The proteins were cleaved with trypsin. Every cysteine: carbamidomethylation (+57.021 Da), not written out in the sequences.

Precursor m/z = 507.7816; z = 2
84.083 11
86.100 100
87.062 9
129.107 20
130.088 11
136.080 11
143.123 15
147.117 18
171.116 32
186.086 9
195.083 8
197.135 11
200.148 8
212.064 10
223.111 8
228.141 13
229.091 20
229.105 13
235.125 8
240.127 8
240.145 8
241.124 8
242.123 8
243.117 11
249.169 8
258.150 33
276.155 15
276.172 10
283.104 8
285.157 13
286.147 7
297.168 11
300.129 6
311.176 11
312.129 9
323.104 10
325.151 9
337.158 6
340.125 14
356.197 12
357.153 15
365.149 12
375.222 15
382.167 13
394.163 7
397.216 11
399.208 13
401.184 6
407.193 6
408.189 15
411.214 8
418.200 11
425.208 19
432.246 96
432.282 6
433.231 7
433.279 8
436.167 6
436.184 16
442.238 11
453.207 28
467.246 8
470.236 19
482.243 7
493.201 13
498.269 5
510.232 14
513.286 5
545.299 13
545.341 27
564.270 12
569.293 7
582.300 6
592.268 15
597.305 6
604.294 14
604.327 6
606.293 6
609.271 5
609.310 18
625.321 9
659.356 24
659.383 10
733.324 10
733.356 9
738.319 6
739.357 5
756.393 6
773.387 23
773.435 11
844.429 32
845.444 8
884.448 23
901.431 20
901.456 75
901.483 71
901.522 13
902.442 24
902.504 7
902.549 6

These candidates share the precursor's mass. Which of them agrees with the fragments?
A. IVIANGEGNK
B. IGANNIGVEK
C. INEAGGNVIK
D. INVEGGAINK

Choice B (IGANNIGVEK). Matched fragment ions of the b and y series: 1 for A, 7 for B, 1 for C and 1 for D.

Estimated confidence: secure
Fragment matches: 130.088 = y1-NH3, 258.150 = y2-H2O, 276.155 = y2, 285.157 = internal-NIG, 300.129 = internal-ANN, 356.197 = b4, 357.153 = internal-GANN, 375.222 = y3, 432.246 = y4, 442.238 = y9-H2O^2, 453.207 = b5-NH3, 470.236 = b5, 659.383 = y6, 756.393 = y7-NH3, 884.448 = y9-NH3, 901.483 = y9